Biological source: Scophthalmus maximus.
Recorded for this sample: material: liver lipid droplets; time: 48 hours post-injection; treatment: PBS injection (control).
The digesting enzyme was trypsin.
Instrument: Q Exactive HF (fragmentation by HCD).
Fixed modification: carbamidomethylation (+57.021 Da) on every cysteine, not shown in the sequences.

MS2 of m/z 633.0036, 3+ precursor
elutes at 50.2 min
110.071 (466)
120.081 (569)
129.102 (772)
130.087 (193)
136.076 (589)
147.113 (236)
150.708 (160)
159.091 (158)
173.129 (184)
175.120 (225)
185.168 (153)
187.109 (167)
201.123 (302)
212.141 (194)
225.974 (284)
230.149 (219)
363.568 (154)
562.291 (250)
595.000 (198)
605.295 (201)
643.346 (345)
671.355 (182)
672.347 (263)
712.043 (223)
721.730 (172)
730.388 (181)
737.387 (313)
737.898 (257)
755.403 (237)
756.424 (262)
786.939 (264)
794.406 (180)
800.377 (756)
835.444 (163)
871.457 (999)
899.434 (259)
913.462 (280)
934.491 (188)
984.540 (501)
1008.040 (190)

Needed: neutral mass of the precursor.
Subtract 1.00728 from the m/z and multiply the result by 3: 1895.989 Da.

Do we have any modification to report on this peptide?
No.

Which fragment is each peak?
- 147.113: y1
- 643.346: y5
- 756.424: y6
- 871.457: y7
- 984.540: y8
- 230.149: b2
- 800.377: b7
- 913.462: b8
- 129.102: y1-H2O
- 130.087: y1-NH3
- 212.141: b2-H2O
- 136.076: Y immonium

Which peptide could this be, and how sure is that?
TKPTDQELLDLYGLYK (near certain, 99%)

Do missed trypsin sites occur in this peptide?
No.

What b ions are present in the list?
b2, b7 and b8.

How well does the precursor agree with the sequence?
A theoretical m/z of 633.0033 puts the error at +0.5 ppm.